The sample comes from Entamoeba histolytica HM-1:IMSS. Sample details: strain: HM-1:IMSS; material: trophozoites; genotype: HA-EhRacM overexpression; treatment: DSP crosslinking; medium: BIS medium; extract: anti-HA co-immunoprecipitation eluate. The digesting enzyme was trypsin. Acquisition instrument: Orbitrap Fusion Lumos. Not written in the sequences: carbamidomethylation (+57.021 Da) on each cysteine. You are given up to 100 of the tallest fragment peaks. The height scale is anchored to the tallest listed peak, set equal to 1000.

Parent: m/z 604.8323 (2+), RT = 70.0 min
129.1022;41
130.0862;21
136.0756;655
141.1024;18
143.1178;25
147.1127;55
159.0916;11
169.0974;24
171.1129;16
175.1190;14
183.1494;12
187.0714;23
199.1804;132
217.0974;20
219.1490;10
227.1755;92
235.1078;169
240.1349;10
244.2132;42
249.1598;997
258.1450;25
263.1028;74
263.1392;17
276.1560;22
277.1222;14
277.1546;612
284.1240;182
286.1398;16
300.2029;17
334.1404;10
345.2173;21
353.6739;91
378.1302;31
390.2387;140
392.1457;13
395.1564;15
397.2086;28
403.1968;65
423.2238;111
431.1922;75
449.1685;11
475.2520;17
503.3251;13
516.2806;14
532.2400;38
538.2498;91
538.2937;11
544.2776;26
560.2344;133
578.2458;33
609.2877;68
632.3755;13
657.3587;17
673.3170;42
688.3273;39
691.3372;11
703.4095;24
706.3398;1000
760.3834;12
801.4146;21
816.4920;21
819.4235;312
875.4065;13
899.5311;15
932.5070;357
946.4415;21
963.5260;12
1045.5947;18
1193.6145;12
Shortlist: {"YIILPADFEK": 0.99}
Modifications: none | Elemental formula: C59H89N11O16 | Precursor error: +1.0 ppm | Bond coverage: 9 of 9 | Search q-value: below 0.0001 | Species: Entamoeba histolytica
Peaks accounted for: y(1) at 147.11, y(2) at 276.16, y(3) at 423.22, y(4) at 538.25, y(5) at 609.29, y(6) at 706.34, y(6)²⁺ at 353.67, y(7) at 819.42, y(8) at 932.51, y(9) at 1045.59, b(2) at 277.15, b(3) at 390.24, b(4) at 503.33, y(1)-H2O at 129.10, y(1)-NH3 at 130.09, y(2)-H2O at 258.15, y(6)-H2O at 688.33, y(7)-H2O at 801.41, a(2) at 249.16, int. PA-CO at 141.10, int. PA at 169.10, int. AD at 187.07, int. II-CO at 199.18, int. II at 227.18, int. DF-CO at 235.11, int. DF at 263.10, int. PAD at 284.12, int. ADF at 334.14, int. DFE at 392.15, int. LPAD at 397.21, int. PADF at 431.19, int. PADFE at 560.23, imm. Y at 136.08